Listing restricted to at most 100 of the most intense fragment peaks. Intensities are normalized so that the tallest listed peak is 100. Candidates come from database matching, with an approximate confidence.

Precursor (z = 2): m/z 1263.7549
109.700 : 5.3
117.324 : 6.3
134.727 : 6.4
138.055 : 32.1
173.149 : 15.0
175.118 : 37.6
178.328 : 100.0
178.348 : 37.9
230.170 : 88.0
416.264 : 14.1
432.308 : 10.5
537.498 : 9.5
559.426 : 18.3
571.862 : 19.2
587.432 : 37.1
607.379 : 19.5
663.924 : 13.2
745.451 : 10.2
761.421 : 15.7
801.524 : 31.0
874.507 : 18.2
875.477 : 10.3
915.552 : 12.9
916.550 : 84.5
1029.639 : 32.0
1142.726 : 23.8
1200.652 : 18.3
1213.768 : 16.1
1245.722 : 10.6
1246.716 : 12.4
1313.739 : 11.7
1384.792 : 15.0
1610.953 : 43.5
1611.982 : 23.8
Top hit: (+229.16)-K(+229.16)VDDLIALGGQTVTLQAAVR (fairly high)
Mods: a TMT 6/10/11-plex tag on the N-terminus and a TMT 6/10/11-plex tag on K1
Elemental formula: C106[13C]8H198N28[15N]2O33
Monoisotopic mass: 2525.4947 Da
Precursor error: +0.2 ppm
Matched intensity: 55%
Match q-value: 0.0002
Residues the ladder does not order: V2-D3, G9-Q16, A17-V19
Fragment assignments: 175.118 = y1, 416.264 = y4, 1200.652 = y12, 1313.739 = y13, 1384.792 = y14, 1610.953 = y16, 587.432 = b1, 801.524 = b3, 916.550 = b4, 1029.639 = b5, 1142.726 = b6, 1213.768 = b7, 559.426 = a1, 230.170 = tag ion

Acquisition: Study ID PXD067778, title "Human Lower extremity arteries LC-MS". The origin of the sample is Homo sapiens. The sample: material: lower extremity artery. Digestion was done with trypsin. The measurements used TripleTOF 5600 as the mass spectrometer and HCD for fragmentation.